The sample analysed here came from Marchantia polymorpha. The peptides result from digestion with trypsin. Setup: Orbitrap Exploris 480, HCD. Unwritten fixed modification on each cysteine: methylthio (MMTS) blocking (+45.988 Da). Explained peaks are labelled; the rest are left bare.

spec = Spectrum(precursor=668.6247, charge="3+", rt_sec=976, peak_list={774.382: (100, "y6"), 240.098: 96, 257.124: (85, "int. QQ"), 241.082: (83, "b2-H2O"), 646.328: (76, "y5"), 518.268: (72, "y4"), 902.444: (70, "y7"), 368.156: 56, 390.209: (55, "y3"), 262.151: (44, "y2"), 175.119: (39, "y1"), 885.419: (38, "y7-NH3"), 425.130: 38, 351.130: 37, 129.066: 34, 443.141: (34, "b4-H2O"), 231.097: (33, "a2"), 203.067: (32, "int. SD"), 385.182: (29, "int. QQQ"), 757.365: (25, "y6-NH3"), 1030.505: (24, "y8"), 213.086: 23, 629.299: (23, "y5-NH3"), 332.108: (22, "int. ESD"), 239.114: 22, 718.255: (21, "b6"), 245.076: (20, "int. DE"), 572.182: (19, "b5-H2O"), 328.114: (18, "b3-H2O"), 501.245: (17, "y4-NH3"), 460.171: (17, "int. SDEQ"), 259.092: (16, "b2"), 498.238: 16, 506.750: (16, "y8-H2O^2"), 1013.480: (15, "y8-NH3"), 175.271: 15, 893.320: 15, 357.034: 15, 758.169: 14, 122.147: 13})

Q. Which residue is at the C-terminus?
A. Residue: arginine (R).

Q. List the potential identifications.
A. EESDEQQQQQQQQQSR (confidence 99%)

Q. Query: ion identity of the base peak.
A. What appears at m/z 774.382 is y6, namely the last 6 residues (QQQQSR), charge 1+.